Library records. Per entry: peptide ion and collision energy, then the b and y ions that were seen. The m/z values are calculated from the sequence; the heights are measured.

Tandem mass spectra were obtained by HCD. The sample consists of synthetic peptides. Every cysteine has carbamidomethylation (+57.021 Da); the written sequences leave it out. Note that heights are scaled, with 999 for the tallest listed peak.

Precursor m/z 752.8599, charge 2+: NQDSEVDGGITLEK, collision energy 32
<pre>
add_peak(147.1128, 170) "y1"
add_peak(243.1088, 689) "b2"
add_peak(276.1554, 200) "y2"
add_peak(358.1357, 250) "b3"
add_peak(389.2395, 210) "y3"
add_peak(445.1678, 80) "b4"
add_peak(490.2871, 589) "y4"
add_peak(574.2103, 60) "b5"
add_peak(603.3712, 60) "y5"
add_peak(660.3926, 120) "y6"
add_peak(717.4141, 579) "y7"
add_peak(788.3057, 30) "b7"
add_peak(832.4411, 999) "y8"
add_peak(931.5095, 729) "y9"
add_peak(1015.4327, 20) "b10"
add_peak(1060.5521, 260) "y10"
add_peak(1147.5841, 519) "y11"
add_peak(1262.6111, 729) "y12"
</pre>

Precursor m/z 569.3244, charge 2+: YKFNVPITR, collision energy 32
<pre>
add_peak(175.1190, 70) "y1"
add_peak(276.1666, 20) "y2"
add_peak(292.1656, 220) "b2"
add_peak(439.2340, 100) "b3"
add_peak(486.3035, 460) "y4"
add_peak(487.7927, 220) "y8²⁺"
add_peak(553.2769, 10) "b4"
add_peak(585.3719, 110) "y5"
add_peak(652.3453, 50) "b5"
add_peak(699.4148, 310) "y6"
add_peak(846.4832, 999) "y7"
add_peak(974.5782, 10) "y8"
</pre>

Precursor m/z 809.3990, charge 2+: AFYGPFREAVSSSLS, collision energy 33
<pre>
add_peak(106.0499, 30) "y1"
add_peak(219.1128, 809) "b2"
add_peak(219.1339, 579) "y2"
add_peak(306.1660, 60) "y3"
add_peak(382.1761, 160) "b3"
add_peak(393.1980, 50) "y4"
add_peak(439.1976, 170) "b4"
add_peak(480.2300, 60) "y5"
add_peak(484.7349, 120) "b8²⁺"
add_peak(520.2534, 350) "b9²⁺"
add_peak(569.7877, 180) "b10²⁺"
add_peak(579.2985, 30) "y6"
add_peak(613.3036, 80) "b11²⁺"
add_peak(683.3188, 40) "b6"
add_peak(839.4199, 140) "b7"
add_peak(935.4792, 60) "y9"
add_peak(968.4625, 270) "b8"
add_peak(1039.4996, 759) "b9"
add_peak(1082.5476, 30) "y10"
add_peak(1138.5680, 999) "b10"
add_peak(1179.6005, 270) "y11"
add_peak(1225.6000, 300) "b11"
add_peak(1236.6219, 440) "y12"
add_peak(1312.6321, 240) "b12"
add_peak(1399.6852, 709) "y13"
</pre>

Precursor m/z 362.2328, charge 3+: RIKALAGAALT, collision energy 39
<pre>
add_peak(120.0655, 999) "y1"
add_peak(233.1496, 20) "y2"
add_peak(235.1659, 80) "b4²⁺"
add_peak(270.1924, 100) "b2"
add_peak(327.2265, 20) "b6²⁺"
add_peak(355.7372, 30) "b7²⁺"
add_peak(391.2558, 20) "b8²⁺"
add_peak(398.2874, 140) "b3"
add_peak(469.3245, 190) "b4"
add_peak(582.4086, 60) "b5"
add_peak(653.4457, 60) "b6"
add_peak(710.4672, 90) "b7"
add_peak(781.5043, 160) "b8"
add_peak(852.5414, 20) "b9"
</pre>

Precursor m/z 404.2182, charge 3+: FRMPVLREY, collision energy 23
<pre>
add_peak(182.0812, 20) "y1"
add_peak(218.1123, 150) "b3²⁺"
add_peak(266.6387, 80) "b4²⁺"
add_peak(290.6581, 40) "y4²⁺"
add_peak(304.1768, 110) "b2"
add_peak(316.1729, 30) "b5²⁺"
add_peak(388.7187, 40) "y6²⁺"
add_peak(435.2173, 569) "b3"
add_peak(450.7655, 30) "b7²⁺"
add_peak(467.2249, 160) "y3"
add_peak(515.2867, 60) "b8²⁺"
add_peak(532.2895, 40) "y8²⁺"
add_peak(580.3090, 999) "y4"
add_peak(631.3384, 120) "b5"
add_peak(679.3774, 70) "y5"
add_peak(776.4301, 60) "y6"
</pre>

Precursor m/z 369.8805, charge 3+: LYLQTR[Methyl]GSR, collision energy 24
<pre>
add_peak(277.1547, 40) "b2"
add_peak(295.6721, 20) "y5²⁺"
add_peak(359.7014, 80) "y6²⁺"
add_peak(416.2434, 999) "y7²⁺"
add_peak(497.7751, 769) "y8²⁺"
</pre>

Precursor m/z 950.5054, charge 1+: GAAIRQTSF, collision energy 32
<pre>
add_peak(129.0659, 80) "b2"
add_peak(200.1030, 509) "b3"
add_peak(313.1870, 350) "b4"
add_peak(469.2881, 999) "b5"
add_peak(597.3467, 190) "b6"
add_peak(638.3256, 160) "y5"
add_peak(698.3944, 80) "b7"
add_peak(751.4097, 80) "y6"
add_peak(785.4265, 250) "b8"
</pre>

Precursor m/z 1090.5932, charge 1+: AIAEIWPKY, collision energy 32
<pre>
add_peak(185.1284, 110) "b2"
add_peak(256.1656, 150) "b3"
add_peak(310.1761, 220) "y2"
add_peak(385.2082, 999) "b4"
add_peak(407.2289, 679) "y3"
add_peak(498.2922, 290) "b5"
add_peak(593.3082, 410) "y4"
add_peak(684.3715, 200) "b6"
add_peak(706.3923, 40) "y5"
add_peak(781.4243, 100) "b7"
</pre>

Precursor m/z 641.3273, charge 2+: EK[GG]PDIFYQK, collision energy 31
<pre>
add_peak(147.1128, 60) "y1"
add_peak(275.1714, 80) "y2"
add_peak(372.1878, 170) "b2"
add_peak(438.2347, 190) "y3"
add_peak(455.7371, 50) "y7²⁺"
add_peak(568.2745, 10) "b8²⁺"
add_peak(576.8060, 30) "y8²⁺"
add_peak(584.2675, 10) "b4"
add_peak(585.3031, 170) "y4"
add_peak(698.3872, 130) "y5"
add_peak(813.4141, 40) "y6"
add_peak(844.4199, 10) "b6"
add_peak(910.4669, 999) "y7"
</pre>